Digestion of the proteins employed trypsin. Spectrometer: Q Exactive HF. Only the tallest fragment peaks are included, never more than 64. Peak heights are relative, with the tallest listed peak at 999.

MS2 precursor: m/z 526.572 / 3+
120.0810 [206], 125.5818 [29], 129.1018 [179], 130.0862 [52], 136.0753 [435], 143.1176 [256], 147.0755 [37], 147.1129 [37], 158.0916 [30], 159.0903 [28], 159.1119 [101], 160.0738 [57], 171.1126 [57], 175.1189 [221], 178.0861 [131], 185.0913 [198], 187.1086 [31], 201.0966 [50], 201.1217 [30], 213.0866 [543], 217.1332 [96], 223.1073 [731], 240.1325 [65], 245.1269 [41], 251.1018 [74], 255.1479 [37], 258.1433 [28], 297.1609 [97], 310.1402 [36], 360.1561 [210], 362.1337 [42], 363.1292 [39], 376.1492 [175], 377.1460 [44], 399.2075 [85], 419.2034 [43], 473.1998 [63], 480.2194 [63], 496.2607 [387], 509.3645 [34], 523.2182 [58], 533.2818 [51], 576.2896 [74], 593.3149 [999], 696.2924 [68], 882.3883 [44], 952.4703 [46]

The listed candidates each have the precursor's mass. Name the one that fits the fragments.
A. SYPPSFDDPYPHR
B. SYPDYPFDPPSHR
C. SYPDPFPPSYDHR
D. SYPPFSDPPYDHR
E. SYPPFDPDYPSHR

SYPDYPFDPPSHR, listed as B. Ion types: b and y; matched: 2 for A, 7 for B, 2 for C, 2 for D and 4 for E.

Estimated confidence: 99%
Fragment matches: y1 = 175.1189; y3 = 399.2075; y4 = 496.2607; y5 = 593.3149; y5++ = 297.1609; y8 = 952.4703; b2 = 251.1018; y1-NH3 = 158.0916; y5-NH3 = 576.2896; y7-H2O++ = 419.2034; a2 = 223.1073; internal PS = 185.0913; internal PD = 213.0866; internal PF-CO = 217.1332; internal PF = 245.1269; internal DPP = 310.1402; internal PFD = 360.1561; internal YPD = 376.1492; internal PDYP = 473.1998; internal DYPF = 523.2182; Imm-F = 120.0810; Imm-Y = 136.0753